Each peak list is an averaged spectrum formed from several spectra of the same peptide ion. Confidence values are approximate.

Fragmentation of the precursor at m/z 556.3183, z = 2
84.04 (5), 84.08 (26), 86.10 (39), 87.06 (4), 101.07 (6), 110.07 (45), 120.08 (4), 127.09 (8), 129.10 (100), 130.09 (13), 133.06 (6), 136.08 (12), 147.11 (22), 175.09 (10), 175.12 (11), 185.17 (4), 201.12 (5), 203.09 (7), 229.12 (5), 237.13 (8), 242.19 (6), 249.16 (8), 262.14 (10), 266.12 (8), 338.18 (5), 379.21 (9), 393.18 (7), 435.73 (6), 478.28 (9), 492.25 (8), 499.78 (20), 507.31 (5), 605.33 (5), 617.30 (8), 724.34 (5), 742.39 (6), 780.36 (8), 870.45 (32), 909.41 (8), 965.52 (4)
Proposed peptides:
1. LKGAHIVMDK [near certain, 99%]
Elemental formula: C49H86N14O13S
Protein: UDP-N-acetylglucosamine 1-carboxyvinyltransferase (murA, P0A749)
Protein positions: 151-160
Order not fixed by the main ion series: G3-A4
Ion assignments:
147.11,y1 +K
262.14,y2 +D
393.18,y3 +M
492.25,y4 +V
605.33,y5 +I
742.39,y6 +H
870.45,y8 +GA
435.73,y8(2+)
499.78,y9(2+) +K
242.19,b2 +LK
507.31,b5 +GAH
965.52,b9
129.10,y1-H2O
130.09,y1-NH3
266.12,internal-GAH
379.21,internal-GAHI
84.08,imm(K-NH3)
86.10,imm(L/I)
110.07,imm(H)

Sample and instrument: This sample is of Escherichia coli origin. The technique used to fragment the peptides was HCD.